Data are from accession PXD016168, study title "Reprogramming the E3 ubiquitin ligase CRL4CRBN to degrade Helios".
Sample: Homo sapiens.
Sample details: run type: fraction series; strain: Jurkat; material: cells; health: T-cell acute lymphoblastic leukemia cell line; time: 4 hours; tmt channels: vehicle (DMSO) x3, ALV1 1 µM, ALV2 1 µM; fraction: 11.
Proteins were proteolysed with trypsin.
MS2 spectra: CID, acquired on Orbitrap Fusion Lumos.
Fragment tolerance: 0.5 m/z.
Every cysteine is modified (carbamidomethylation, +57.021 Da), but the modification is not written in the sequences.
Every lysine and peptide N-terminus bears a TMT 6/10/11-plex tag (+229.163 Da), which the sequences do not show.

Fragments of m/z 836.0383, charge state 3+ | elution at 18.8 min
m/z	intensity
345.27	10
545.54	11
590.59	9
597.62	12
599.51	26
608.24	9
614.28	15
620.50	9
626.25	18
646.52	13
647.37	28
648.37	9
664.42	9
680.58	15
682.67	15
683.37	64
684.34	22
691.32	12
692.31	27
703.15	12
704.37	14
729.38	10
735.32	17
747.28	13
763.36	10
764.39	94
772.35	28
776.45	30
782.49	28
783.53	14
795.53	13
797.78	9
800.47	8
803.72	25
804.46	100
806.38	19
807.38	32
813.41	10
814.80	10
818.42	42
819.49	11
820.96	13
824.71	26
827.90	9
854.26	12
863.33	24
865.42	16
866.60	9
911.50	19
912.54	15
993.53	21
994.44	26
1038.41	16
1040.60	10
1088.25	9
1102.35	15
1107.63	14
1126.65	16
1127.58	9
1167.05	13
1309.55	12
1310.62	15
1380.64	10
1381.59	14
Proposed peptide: DQSSW(+31.99)QNSDASQEVGGHQER
Est. probability: 90%
Elemental formula: C97[13C]4H153N32[15N]O42
Calculated monoisotopic mass: 2505.0955 Da
Precursor error: -1.0 ppm
Intensity explained: 37%
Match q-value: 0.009
Protein: 182 kDa tankyrase-1-binding protein (TNKS1BP1, Q9C0C2)
Protein's organism: Homo sapiens
Measured neutral mass: 2505.093 Da
Stretches of unproven order: Q2-S4, S8-D9, S11-Q12, G16-Q18, E19-R20
Fragment annotation:
345.27 → b1
599.51 → y11^2
626.25 → y5
647.37 → b4
648.37 → b4 M+1
683.37 → y6
684.34 → y6 M+1
764.39 → y7-18
782.49 → y7
783.53 → y7 M+1
865.42 → b5
866.60 → b5 M+1
911.50 → y8
993.53 → b6
1102.35 → b18^2
1107.63 → b7
1126.65 → y10
1127.58 → y10 M+1
1309.55 → b9
1380.64 → b10